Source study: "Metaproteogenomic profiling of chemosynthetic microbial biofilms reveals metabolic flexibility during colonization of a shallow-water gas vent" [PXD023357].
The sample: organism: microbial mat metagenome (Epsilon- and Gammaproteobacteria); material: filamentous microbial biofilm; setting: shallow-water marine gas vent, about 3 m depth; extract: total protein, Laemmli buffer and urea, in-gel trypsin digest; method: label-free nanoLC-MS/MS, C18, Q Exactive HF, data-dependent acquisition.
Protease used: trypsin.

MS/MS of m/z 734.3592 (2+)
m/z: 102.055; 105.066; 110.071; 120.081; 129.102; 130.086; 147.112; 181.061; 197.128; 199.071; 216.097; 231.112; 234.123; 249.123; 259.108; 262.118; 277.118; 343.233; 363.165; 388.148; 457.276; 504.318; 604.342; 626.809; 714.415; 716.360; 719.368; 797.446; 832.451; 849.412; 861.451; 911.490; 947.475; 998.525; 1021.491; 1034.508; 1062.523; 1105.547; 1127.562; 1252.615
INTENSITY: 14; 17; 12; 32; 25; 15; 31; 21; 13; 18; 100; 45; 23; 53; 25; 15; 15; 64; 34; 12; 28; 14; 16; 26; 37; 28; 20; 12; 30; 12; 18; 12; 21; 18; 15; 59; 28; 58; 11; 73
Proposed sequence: SQFASDLDEATRK - secure
Mods: none; Formula: C61H98N18O24; Calculated mass: 1466.7001 Da; Share of listed intensity explained: 51%; Measured neutral mass: 1466.704 Da; Peptide ends: one end was not made by the enzyme; Stretches of unproven order: S1-Q2, E9-R12
Identified fragments:
E immonium: 102.055
F immonium: 120.081
y1-H2O: 129.102
y1-NH3: 130.086
y1: 147.112
b2-NH3: 199.071
b2: 216.097
b3: 363.165
y5: 604.342
y11++: 626.809
y6: 719.368
y7: 832.451
y8: 947.475
y9: 1034.508
y10: 1105.547
y11: 1252.615